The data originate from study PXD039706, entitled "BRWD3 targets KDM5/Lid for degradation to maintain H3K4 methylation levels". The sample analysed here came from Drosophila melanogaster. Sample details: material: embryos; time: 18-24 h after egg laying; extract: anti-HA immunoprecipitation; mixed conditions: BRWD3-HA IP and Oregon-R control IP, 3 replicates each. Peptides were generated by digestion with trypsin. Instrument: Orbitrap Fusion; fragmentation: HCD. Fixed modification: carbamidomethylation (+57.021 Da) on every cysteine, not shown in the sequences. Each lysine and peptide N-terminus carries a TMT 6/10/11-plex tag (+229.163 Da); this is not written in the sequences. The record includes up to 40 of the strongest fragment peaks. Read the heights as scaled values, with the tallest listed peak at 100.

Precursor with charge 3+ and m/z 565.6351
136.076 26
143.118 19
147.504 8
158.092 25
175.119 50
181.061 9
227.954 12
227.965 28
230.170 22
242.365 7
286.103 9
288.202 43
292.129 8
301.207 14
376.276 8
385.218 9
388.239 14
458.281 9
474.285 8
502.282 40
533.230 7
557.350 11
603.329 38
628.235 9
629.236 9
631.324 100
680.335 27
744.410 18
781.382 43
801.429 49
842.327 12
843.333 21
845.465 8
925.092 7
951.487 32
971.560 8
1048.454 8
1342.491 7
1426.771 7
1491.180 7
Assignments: {"136.076": "Imm-Y", "158.092": "y1-NH3", "175.119": "y1", "230.170": "intact tag", "292.129": "int YQ", "301.207": "b1", "385.218": "y3-NH3", "388.239": "b2", "474.285": "a3", "502.282": "b3", "603.329": "a4", "631.324": "b4", "680.335": "y5", "744.410": "b5", "781.382": "y6", "801.429": "b6", "951.487": "y8"}
ID: ASNELGLTDYQVR (near certain)
Modified residues: only the fixed ones | Molecular formula: C70[13C]4H120N19[15N]O25 | Calculated mass: 1693.8838 Da | Precursor neutral mass: 1693.883 Da